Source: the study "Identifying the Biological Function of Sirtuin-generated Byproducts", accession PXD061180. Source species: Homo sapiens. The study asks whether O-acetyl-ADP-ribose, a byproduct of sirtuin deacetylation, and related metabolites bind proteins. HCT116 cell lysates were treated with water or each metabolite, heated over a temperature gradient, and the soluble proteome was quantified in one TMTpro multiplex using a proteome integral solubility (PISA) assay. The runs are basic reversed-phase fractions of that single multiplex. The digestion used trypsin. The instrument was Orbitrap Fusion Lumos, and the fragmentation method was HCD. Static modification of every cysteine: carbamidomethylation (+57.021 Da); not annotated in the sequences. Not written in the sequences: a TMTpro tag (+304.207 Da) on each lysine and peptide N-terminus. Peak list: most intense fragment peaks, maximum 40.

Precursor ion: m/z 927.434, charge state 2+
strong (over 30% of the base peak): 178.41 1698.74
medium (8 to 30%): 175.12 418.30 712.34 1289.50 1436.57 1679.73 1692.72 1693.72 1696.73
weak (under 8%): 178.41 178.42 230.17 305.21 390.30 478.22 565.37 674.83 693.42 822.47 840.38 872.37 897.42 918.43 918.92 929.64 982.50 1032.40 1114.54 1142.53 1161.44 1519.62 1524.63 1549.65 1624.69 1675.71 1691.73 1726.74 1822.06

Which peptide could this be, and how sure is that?
LFQECCPHSTDR, probability 0.99

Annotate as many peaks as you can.
175.12 = y1, 305.21 = whole tag, 390.30 = a1, 418.30 = b1, 478.22 = y4, 565.37 = b2, 693.42 = b3, 712.34 = y6, 822.47 = b4, 840.38 = b11(2+), 872.37 = y7, 918.43 = precursor-H2O(2+), 918.92 = precursor-NH3(2+), 982.50 = b5, 1032.40 = y8, 1114.54 = a6, 1142.53 = b6, 1161.44 = y9, 1289.50 = y10, 1436.57 = y11

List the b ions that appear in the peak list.
b1, b2, b3, b4, b5, b6 and b11.

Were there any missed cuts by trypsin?
It has none.

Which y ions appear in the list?
y1, y4, y6, y7, y8, y9, y10 and y11.

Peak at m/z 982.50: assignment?
Assignment for m/z 982.50: b5, i.e. the first 5 residues (LFQEC), charge 1+.